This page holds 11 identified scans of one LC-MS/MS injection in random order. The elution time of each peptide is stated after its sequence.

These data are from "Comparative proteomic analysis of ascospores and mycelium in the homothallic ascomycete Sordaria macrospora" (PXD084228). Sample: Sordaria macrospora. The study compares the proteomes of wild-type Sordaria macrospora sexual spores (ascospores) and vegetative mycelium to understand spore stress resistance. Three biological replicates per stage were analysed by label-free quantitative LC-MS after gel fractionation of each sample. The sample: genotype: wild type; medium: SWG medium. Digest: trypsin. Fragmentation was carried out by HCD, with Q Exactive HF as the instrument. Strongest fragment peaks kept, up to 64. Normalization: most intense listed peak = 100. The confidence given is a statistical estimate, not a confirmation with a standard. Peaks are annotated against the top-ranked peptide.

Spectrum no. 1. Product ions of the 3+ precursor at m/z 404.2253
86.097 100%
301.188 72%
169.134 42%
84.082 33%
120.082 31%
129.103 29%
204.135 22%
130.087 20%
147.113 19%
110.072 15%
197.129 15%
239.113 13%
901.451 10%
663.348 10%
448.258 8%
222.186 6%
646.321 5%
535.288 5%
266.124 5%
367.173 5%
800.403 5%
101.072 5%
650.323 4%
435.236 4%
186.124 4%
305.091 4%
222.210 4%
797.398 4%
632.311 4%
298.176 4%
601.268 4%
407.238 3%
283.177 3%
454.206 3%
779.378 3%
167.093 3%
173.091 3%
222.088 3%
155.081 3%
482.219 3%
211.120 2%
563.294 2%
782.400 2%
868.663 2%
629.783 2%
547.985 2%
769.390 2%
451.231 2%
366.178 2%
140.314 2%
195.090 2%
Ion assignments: y1 (147.113) | y2 (204.135) | y3 (301.188) | y4 (448.258) | y5 (535.288) | y6 (663.348) | y7 (800.403) | y8 (901.451) | y8++ (451.231) | y1-H2O (129.103) | y1-NH3 (130.087) | y2-H2O (186.124) | y3-H2O (283.177) | y6-NH3 (646.321) | y7-H2O (782.400) | internal-PG (155.081) | internal-PV-CO (169.134) | internal-PV (197.129) | internal-TH-CO (211.120) | internal-TH (239.113) | internal-HQ (266.124) | internal-PVT (298.176) | internal-THQ (367.173) | internal-PVTH (435.236) | internal-THQS (454.206) | internal-PVTHQ (563.294) | internal-PVTHQS (650.323) | imm. K-NH3 (84.082) | imm. L/I (86.097) | imm. Q (101.072) | imm. H (110.072) | imm. F (120.082)
Best candidate: IPVTHQSFPGK
Estimated confidence: confident
Recorded at 17.4 min

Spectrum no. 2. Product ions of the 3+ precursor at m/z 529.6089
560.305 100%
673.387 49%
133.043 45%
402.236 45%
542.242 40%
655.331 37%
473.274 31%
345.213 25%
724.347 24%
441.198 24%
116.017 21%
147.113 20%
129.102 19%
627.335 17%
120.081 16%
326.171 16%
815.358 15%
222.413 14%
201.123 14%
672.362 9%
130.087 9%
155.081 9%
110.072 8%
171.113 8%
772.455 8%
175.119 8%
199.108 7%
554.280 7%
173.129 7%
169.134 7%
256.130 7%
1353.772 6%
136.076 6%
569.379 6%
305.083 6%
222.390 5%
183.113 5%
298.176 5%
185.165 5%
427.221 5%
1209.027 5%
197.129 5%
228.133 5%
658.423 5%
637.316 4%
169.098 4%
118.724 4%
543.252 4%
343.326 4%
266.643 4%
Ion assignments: y1 (147.113) | y3 (345.213) | y4 (402.236) | y5 (473.274) | y6 (560.305) | y7 (673.387) | y8 (772.455) | b2 (199.108) | b3 (298.176) | b4 (427.221) | b5 (542.242) | b6 (655.331) | b7 (815.358) | y1-H2O (129.102) | y1-NH3 (130.087) | y5-H2O++ (228.133) | b6-H2O (637.316) | a2 (171.113) | a6 (627.335) | internal-GP (155.081) | internal-PV-CO (169.134) | internal-IS-CO (173.129) | internal-IS-H2O (183.113) | internal-PV (197.129) | internal-IS (201.123) | internal-GPT (256.130) | internal-PVE (326.171) | internal-PVED (441.198) | internal-PVEDI (554.280) | imm. C(cam) (133.043)
Best candidate: TPVEDIC(cam)VISAGPTK
Estimated confidence: confident
Recorded at 40.6 min

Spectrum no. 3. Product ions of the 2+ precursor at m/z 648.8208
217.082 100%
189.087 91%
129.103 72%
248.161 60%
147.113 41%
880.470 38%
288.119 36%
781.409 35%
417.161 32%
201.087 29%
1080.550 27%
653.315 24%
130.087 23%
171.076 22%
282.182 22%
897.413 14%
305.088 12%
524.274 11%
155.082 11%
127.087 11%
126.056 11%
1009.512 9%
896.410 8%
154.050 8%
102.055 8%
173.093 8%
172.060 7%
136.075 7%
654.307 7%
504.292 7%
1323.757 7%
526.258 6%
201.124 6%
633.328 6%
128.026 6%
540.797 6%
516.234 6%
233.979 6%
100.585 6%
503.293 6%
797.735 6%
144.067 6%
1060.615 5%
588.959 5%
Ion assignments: y1 (147.113) | y2 (248.161) | y4 (524.274) | y5 (653.315) | y6 (781.409) | y7 (880.470) | y8 (1009.512) | y9 (1080.550) | b2 (217.082) | b3 (288.119) | b4 (417.161) | b5 (516.234) | y1-H2O (129.103) | y1-NH3 (130.087) | a2 (189.087) | internal-EA-CO (173.093) | internal-EA (201.087) | imm. E (102.055)
Best candidate: SEAEVKEFETK
Estimated confidence: confident
Recorded at 16.8 min

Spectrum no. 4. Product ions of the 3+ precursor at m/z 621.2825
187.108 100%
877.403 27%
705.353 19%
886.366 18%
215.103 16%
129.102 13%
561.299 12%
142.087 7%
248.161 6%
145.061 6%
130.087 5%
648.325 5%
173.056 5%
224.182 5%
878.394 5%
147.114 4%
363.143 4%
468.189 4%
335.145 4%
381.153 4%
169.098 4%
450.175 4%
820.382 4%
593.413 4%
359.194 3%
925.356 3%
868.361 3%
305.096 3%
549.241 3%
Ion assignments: y1 (147.114) | y2 (248.161) | y5 (561.299) | y6 (648.325) | y7 (705.353) | y8 (820.382) | y9 (877.403) | b2 (215.103) | b9 (886.366) | y1-H2O (129.102) | y1-NH3 (130.087) | y3-NH3 (359.194) | b9-H2O (868.361) | a2 (187.108) | internal-GS (145.061) | internal-GD (173.056) | internal-EGGH (381.153)
Best candidate: DVEGGHSFGVGDGSGQQTK
Estimated confidence: confident
Recorded at 18.1 min

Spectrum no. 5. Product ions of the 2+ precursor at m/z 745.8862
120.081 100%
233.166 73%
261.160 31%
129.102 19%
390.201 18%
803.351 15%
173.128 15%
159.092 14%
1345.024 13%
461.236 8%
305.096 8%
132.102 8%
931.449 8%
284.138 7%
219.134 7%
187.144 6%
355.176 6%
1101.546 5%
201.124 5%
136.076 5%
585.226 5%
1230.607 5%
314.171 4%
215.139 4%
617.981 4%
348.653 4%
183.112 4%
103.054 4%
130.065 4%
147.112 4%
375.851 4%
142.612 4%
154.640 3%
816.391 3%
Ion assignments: y1 (132.102) | y2 (219.134) | y7 (803.351) | y8 (931.449) | y10 (1101.546) | y11 (1230.607) | b2 (261.160) | b3 (390.201) | b4 (461.236) | y2-H2O (201.124) | a2 (233.166) | internal-PW (284.138) | internal-LEA (314.171) | internal-PWA (355.176) | internal-PWADD (585.226) | imm. F (120.081) | imm. W (159.092)
Best candidate: FLEAVKPWADDSI
Estimated confidence: fairly confident
Recorded at 60.7 min

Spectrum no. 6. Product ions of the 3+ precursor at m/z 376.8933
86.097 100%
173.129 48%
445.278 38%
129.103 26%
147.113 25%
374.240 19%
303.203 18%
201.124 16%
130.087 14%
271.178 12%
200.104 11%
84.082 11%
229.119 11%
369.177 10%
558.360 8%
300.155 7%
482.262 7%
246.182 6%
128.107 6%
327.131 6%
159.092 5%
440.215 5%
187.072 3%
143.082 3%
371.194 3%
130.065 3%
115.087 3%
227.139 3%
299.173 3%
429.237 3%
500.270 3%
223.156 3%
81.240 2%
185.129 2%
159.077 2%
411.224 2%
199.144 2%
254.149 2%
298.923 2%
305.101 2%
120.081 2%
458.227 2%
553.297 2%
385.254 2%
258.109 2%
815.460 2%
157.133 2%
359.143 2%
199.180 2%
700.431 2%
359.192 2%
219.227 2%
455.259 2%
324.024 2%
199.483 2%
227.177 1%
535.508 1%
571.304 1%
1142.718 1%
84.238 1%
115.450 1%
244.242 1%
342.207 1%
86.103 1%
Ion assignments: y1 (147.113) | y2 (246.182) | y3 (303.203) | y4 (374.240) | y5 (445.278) | y6 (558.360) | y8 (700.431) | y9 (815.460) | b2 (201.124) | b4 (429.237) | b5 (500.270) | b6 (571.304) | y1-H2O (129.103) | y1-NH3 (130.087) | y8-NH3++ (342.207) | b4-H2O (411.224) | b5-H2O (482.262) | b6-H2O (553.297) | a2 (173.129) | internal-AA-CO (115.087) | internal-AA (143.082) | internal-AI-CO (157.133) | internal-DA-CO (159.077) | internal-AI (185.129) | internal-DA (187.072) | internal-II-CO (199.180) | internal-AAG (200.104) | internal-II (227.177) | internal-ID (229.119) | internal-DAA (258.109) | internal-AAGV (299.173) | internal-IDA (300.155) | internal-IDAA (371.194) | imm. K-NH3 (84.082) | imm. L/I (86.097)
Best candidate: SIIDAAIAAGVK
Estimated confidence: confident
Recorded at 50.1 min

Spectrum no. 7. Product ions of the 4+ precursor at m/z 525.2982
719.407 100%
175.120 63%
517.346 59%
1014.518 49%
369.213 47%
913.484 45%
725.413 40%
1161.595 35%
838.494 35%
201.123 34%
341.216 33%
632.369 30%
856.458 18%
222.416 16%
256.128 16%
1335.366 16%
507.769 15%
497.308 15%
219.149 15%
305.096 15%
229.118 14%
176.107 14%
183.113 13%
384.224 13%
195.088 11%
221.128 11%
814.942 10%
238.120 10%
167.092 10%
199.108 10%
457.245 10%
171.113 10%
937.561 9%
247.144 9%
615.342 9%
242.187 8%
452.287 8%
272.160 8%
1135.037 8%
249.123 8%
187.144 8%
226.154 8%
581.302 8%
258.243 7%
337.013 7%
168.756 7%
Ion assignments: y1 (175.120) | y4 (517.346) | y5 (632.369) | y6 (719.407) | y7 (856.458) | y8 (913.484) | y8++ (457.245) | y9 (1014.518) | y9++ (507.769) | y10 (1161.595) | y10++ (581.302) | y15++ (814.942) | b2 (229.118) | b7 (725.413) | b8 (838.494) | b9 (937.561) | y5-NH3 (615.342) | b4-H2O (452.287) | a2 (201.123) | internal-GH-CO (167.092) | internal-GL (171.113) | internal-GH (195.088) | internal-PT (199.108) | internal-VF-CO (219.149) | internal-FT-CO (221.128) | internal-KP (226.154) | internal-PTG-H2O (238.120) | internal-LK (242.187) | internal-VF (247.144) | internal-FT (249.123) | internal-PTG (256.128) | internal-TGL (272.160) | internal-PTGL (369.213) | internal-KPTG (384.224)
Best candidate: LDLKPTGLVFTGHSDTLKR
Estimated confidence: confident
Recorded at 33.4 min

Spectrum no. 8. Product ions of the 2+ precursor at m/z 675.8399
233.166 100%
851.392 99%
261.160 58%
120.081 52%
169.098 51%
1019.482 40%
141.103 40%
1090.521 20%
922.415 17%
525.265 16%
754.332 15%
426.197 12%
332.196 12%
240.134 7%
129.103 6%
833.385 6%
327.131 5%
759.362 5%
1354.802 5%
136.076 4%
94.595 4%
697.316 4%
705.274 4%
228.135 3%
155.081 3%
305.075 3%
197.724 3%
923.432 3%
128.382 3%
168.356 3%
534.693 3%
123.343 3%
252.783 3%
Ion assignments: y5 (525.265) | y7 (697.316) | y8 (754.332) | y9 (851.392) | y9++ (426.197) | y10 (922.415) | y11 (1019.482) | y12 (1090.521) | b2 (261.160) | b3 (332.196) | y1-H2O (129.103) | y9-H2O (833.385) | a2 (233.166) | internal-AP-CO (141.103) | internal-PG (155.081) | internal-AP (169.098) | internal-APA (240.134) | internal-PGGD (327.131) | imm. F (120.081) | imm. Y (136.076)
Best candidate: FIAPAPGGDGTGYK
Estimated confidence: confident
Recorded at 26.9 min

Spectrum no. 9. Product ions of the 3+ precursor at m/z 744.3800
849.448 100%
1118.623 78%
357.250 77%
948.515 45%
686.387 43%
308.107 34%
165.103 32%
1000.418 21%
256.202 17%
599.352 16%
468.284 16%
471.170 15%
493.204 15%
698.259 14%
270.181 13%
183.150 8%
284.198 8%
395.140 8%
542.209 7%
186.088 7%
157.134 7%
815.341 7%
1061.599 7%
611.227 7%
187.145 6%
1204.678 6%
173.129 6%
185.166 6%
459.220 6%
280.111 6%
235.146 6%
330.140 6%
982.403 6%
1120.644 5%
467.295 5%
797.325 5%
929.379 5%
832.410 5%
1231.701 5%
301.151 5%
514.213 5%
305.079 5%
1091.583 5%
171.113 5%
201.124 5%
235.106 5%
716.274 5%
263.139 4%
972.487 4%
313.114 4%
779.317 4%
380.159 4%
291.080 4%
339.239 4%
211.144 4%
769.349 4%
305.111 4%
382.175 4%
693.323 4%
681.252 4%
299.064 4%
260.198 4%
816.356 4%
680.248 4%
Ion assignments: y2 (260.198) | y3 (357.250) | y5 (599.352) | y6 (686.387) | y7 (849.448) | y8 (948.515) | y9 (1061.599) | y10 (1118.623) | y11 (1231.701) | b2 (308.107) | b3 (471.170) | b4 (542.209) | b6 (716.274) | b7 (815.341) | b8 (929.379) | b9 (1000.418) | y3-H2O (339.239) | y4-H2O (467.295) | y4-NH3 (468.284) | b5-H2O (611.227) | b6-H2O (698.259) | b7-H2O (797.325) | b9-H2O (982.403) | a2 (280.111) | a4 (514.213) | internal-IG (171.113) | internal-PL-CO (183.150) | internal-NA (186.088) | internal-PL (211.144) | internal-YA (235.106) | internal-VY-CO (235.146) | internal-VY (263.139) | internal-GLV (270.181) | internal-IGL (284.198) | internal-SVN (301.151) | internal-SNQ (330.140) | internal-C(cam)YA (395.140) | internal-YSNQ (493.204)
Best candidate: FC(cam)YASSVNAIGLVYSNQPLK
Estimated confidence: confident
Recorded at 63.5 min

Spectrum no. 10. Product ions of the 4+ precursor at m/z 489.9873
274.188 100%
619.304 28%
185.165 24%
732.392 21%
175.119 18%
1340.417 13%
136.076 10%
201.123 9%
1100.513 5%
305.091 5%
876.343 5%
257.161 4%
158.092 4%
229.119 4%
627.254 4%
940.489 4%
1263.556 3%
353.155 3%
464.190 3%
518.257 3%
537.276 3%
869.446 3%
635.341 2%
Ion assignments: y1 (175.119) | y2 (274.188) | y4 (518.257) | y5 (619.304) | y6 (732.392) | y7 (869.446) | y8 (940.489) | y9 (1100.513) | y1-NH3 (158.092) | y2-NH3 (257.161) | a2 (185.165) | internal-VE-CO (201.123) | internal-VE (229.119) | internal-TNH (353.155) | imm. Y (136.076)
Best candidate: IVETNHYC(cam)AHLTEDVR
Estimated confidence: confident
Recorded at 20.6 min

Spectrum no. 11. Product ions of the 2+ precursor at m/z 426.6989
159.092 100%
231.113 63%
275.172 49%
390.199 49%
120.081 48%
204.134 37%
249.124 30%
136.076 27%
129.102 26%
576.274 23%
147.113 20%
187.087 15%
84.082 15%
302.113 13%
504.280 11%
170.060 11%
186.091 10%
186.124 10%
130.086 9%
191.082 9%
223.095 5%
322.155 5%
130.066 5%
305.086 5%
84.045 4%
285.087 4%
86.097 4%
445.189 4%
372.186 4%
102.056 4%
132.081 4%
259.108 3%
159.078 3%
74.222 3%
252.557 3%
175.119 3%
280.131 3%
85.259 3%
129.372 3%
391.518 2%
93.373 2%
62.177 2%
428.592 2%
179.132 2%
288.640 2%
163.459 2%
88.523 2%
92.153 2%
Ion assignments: y1 (147.113) | y2 (204.134) | y3 (275.172) | y4 (390.199) | y5 (576.274) | y5++ (288.640) | y1-H2O (129.102) | y1-NH3 (130.086) | y2-H2O (186.124) | y4-H2O (372.186) | y4-NH3++ (187.087) | y5-NH3++ (280.131) | b2-H2O (259.108) | b3-H2O (445.189) | a1 (102.056) | a2 (249.124) | internal-WD (302.113) | imm. E-H2O (84.045) | imm. K-NH3 (84.082) | imm. F (120.081) | imm. W (159.092)
Best candidate: EFWDAGK
Estimated confidence: confident
Recorded at 28.0 min